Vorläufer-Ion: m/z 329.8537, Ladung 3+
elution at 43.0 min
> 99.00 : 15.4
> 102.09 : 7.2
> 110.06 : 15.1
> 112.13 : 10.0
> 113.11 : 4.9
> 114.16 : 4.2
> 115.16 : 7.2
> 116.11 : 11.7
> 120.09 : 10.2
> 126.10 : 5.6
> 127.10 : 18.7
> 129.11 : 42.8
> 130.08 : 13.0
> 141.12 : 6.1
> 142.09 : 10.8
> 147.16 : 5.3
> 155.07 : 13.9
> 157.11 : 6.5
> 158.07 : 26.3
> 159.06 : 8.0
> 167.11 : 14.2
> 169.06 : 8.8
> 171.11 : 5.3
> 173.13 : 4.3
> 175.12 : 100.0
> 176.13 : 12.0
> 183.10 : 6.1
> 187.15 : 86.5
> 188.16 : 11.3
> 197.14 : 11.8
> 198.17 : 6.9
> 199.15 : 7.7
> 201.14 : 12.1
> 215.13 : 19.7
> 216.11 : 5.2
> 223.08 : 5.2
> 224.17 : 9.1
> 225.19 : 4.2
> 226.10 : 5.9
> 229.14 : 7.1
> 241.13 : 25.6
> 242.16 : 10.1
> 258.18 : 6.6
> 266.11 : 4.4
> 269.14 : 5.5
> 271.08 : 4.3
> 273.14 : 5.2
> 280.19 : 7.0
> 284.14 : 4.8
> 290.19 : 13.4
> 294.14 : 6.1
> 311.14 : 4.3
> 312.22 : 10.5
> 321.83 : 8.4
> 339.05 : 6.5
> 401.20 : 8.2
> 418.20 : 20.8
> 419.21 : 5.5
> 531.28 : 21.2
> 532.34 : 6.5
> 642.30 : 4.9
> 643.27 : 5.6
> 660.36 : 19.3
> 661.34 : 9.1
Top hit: LDVEIKDR, fairly high; alternatively QESLELIR, very low
The evidence is split between these peptides.
Elemental formula: C42H74N12O15
Order not shown by the fragments: L1-V3
Peak labels, taking the likeliest candidate: 157.11 = y1-H2O+, 158.07 = y1-NH3+, 175.12 = y1+, 201.14 = a2+, 266.11 = y4++, 273.14 = y2-NH3+, 290.19 = y2+, 321.83 = y5-H2O++, 401.20 = y3-NH3+, 418.20 = y3+, 419.21 = y3+ isotope, 531.28 = y4+, 532.34 = y4+ isotope, 660.36 = y5+, 661.34 = y5+ isotope

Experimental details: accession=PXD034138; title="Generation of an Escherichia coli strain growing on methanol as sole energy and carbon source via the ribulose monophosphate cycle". Source organism: Escherichia coli. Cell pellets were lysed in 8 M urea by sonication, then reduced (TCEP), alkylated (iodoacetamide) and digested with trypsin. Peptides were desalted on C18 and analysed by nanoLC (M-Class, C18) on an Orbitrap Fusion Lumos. Recorded for this sample: material: cells. Proteins were cut into peptides with trypsin. Instrument | Orbitrap Fusion Lumos. Fragment masses are of low resolution, good to about 0.5 m/z.